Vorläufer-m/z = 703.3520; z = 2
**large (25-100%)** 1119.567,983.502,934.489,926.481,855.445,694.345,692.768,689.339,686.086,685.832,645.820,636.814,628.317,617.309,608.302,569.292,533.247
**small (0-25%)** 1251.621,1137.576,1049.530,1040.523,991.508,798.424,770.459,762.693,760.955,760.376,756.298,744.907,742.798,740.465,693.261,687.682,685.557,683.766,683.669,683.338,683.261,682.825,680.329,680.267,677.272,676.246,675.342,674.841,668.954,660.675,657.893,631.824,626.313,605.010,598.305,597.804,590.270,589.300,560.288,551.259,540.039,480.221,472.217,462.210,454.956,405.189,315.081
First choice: GPGGPGGAGVARGGAGGGP [0.99]
Modified residues: none | Chemical formula: C57H92N22O20 | Calculated monoisotopic mass: 1404.6858 Da | Precursor mass error: +2.6 ppm | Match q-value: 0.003 | From protein: Neurogranin (NRGN, Q92686) | Residues: 57-75 | Order not fixed by the main ion series: V10-A11, G14-A15
Peaks accounted for:
mz,ion
405.189,b6-H2O
462.210,b7-H2O
472.217,y7
480.221,b7
533.247,b8-H2O
551.259,b8
560.288,b15²⁺
569.292,y15²⁺
590.270,b9-H2O
597.804,y16²⁺
598.305,y16²⁺ 13C
608.302,b17-H2O²⁺
617.309,b17²⁺
626.313,y17²⁺
628.317,y8
636.814,b18-H2O²⁺
645.820,b18²⁺
674.841,y18²⁺
689.339,b10-H2O
694.345,p-H2O²⁺
760.376,b11-H2O
798.424,y10
855.445,y11
926.481,y12
934.489,b12
983.502,y13
991.508,b13
1040.523,y14
1119.567,b15
1137.576,y15
1251.621,y17

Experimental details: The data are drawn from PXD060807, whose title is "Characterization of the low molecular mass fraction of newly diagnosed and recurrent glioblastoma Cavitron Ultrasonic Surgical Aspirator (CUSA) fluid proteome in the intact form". The sample was taken from Homo sapiens. Digestion enzyme: none used. The data come from LTQ Orbitrap Elite.